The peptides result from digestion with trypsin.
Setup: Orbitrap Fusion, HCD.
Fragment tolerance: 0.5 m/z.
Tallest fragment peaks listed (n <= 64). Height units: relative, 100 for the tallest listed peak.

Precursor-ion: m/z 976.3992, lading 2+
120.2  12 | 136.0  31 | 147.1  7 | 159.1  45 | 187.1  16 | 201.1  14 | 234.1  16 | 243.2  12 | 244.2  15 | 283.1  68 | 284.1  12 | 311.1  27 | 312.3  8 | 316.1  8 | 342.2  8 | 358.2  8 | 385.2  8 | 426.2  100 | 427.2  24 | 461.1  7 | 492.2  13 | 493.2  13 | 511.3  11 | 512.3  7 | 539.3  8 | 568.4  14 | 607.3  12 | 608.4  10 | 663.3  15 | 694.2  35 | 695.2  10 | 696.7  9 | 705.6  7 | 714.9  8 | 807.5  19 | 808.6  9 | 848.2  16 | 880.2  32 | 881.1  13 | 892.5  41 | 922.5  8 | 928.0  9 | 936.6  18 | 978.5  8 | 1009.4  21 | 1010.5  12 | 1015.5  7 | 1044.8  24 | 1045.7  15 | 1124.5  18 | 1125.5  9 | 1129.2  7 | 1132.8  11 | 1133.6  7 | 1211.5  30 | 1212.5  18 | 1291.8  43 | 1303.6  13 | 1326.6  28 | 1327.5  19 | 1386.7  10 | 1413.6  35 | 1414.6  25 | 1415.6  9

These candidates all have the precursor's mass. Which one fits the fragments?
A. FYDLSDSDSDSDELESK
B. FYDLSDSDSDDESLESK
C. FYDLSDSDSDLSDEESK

Best fit: C

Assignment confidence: 99%
Identified fragments: 426.2 = b3, 283.1 = a2, 1413.6 = y13, 694.2 = y6, 136.0 = imm. Y, 1211.5 = y11, 1326.6 = y12, 311.1 = b2, 1414.6 = y13 iso1, 427.2 = b3 iso1, 1009.4 = y9, 807.5 = y7, 1212.5 = y11 iso1, 1124.5 = y10, 234.1 = y2, 492.2 = y4, 1010.5 = y9 iso1, 607.3 = y5, 511.3 = a4, 695.2 = y6 iso1, 808.6 = y7 iso1, 1125.5 = y10 iso1, 539.3 = b4, 922.5 = y8, 147.1 = y1